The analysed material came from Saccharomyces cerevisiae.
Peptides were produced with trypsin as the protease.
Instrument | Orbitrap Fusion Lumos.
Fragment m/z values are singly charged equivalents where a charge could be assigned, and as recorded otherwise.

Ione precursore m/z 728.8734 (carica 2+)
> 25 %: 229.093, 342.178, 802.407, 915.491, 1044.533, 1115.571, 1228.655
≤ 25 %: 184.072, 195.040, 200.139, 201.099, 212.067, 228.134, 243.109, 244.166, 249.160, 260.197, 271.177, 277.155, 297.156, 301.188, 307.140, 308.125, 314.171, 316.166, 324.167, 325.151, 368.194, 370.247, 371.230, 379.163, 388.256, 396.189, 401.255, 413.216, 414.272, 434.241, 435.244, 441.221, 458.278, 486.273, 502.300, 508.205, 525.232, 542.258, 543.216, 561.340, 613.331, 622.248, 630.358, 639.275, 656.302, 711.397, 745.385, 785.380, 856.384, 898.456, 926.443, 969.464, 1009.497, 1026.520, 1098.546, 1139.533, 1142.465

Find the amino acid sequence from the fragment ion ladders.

Precursor (2+) at m/z 728.8734: neutral mass 1455.732 Da.

y-ion series, C-terminus onward, starting at 19.018 (water plus a proton):
y2 260.197: +241.179 = tentatively K + L/I, order unknown
y3 388.256: +128.059 = Q
y4 502.300: +114.044 = N
y5 630.358: +128.058 = Q
y6 745.385: +115.027 = D
y7 802.407: +57.022 = G
y8 915.491: +113.084 = L/I
y9 1044.533: +129.042 = E
y10 1115.571: +71.038 = A
y11 1228.655: +113.084 = L/I
Spacing between the final y ion and MH+: 228.08 = tentatively M + P, or N + N, order unknown

b series read N-terminus first; origin at a proton (1.007):
b2 229.093: +228.086 = tentatively M + P, or N + N, order unknown
b3 342.178: +113.085 = L/I
b4 413.216: +71.038 = A
b5 542.258: +129.042 = E

That gives {228.086}LAELGDQNQ{241.179}; these steps do not settle the rest. Each L may be isoleucine.

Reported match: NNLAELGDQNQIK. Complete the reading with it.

228.086: NN, 228.086 by calculation
241.179: IK, 241.179 by calculation
The whole peptide comes to 1455.732 Da, against 1455.732 measured.

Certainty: confident, 99%
Interpreted peaks:
200.14,NL-CO internal
201.10,a2
212.07,b2-NH3
228.13,NL internal
229.09,b2
243.11,QN internal
260.20,y2
314.17,LAE internal
324.17,b3-H2O
325.15,b3-NH3
342.18,b3
370.25,y3-H2O
371.23,y3-NH3
388.26,y3
396.19,b4-NH3
413.22,b4
502.30,y4
525.23,b5-NH3
542.26,b5
613.33,y5-NH3
630.36,y5
745.39,y6
785.38,y7-NH3
802.41,y7
898.46,y8-NH3
915.49,y8
1026.52,y9-H2O
1044.53,y9
1098.55,y10-NH3
1115.57,y10
1228.66,y11